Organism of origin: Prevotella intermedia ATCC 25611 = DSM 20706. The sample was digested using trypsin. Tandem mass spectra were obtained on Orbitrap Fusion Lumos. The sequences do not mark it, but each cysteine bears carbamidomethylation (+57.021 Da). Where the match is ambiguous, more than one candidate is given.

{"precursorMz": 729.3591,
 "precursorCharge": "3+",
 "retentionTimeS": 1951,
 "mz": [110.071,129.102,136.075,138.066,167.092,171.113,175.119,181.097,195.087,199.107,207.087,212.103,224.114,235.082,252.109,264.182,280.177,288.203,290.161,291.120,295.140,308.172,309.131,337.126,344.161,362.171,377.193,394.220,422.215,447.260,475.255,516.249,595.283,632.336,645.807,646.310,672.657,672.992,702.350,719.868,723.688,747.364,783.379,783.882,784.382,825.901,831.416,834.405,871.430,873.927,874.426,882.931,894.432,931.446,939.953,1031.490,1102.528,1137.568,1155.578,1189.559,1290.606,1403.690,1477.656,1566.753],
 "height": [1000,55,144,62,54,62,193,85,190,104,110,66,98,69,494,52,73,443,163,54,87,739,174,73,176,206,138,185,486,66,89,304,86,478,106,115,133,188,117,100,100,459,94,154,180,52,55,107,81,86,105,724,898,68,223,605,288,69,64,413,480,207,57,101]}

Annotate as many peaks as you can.
175.119 = y1 +R; 288.203 = y2 +I; 632.336 = y5 +TNE; 747.364 = y6 +D; 894.432 = y7 +F; 1031.490 = y8 +H; 516.249 = y8²⁺; 1102.528 = y9 +A; 1189.559 = y10 +S; 595.283 = y10²⁺; 1290.606 = y11 +T; 645.807 = y11²⁺; 1403.690 = y12 +L; 702.350 = y12²⁺; 1566.753 = y13 +Y; 783.882 = y13²⁺; 834.405 = y14²⁺ +T; 882.931 = y15²⁺ +P; 939.953 = y16²⁺ +N; 672.657 = y17³⁺ +H; 171.113 = b2 +LG; 308.172 = b3 +H; 422.215 = b4 +N; 783.379 = b7 +PTY; 1155.578 = b11; 873.927 = y15-H2O²⁺; 874.426 = y15-NH3²⁺; 931.446 = y16-NH3²⁺; 290.161 = b3-H2O; 1137.568 = b11-H2O; 280.177 = a3; 394.220 = a4; 723.688 = p-NH3³⁺; 167.092 = int. GH-CO; 181.097 = int. PT-H2O; 195.087 = int. GH; 199.107 = int. PT; 212.103 = int. NP; 224.114 = int. HN-CO; 252.109 = int. HN; 309.131 = int. GHN; 344.161 = int. PTY-H2O; 362.171 = int. PTY; 475.255 = int. PTYL; 110.071 = immonium H; 136.075 = immonium Y; 646.310 = y11²⁺+i; 672.992 = y17³⁺+i; 784.382 = y13²⁺+i

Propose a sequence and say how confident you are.
1) LGHNPTYLTSAHFDTNEIR, very strong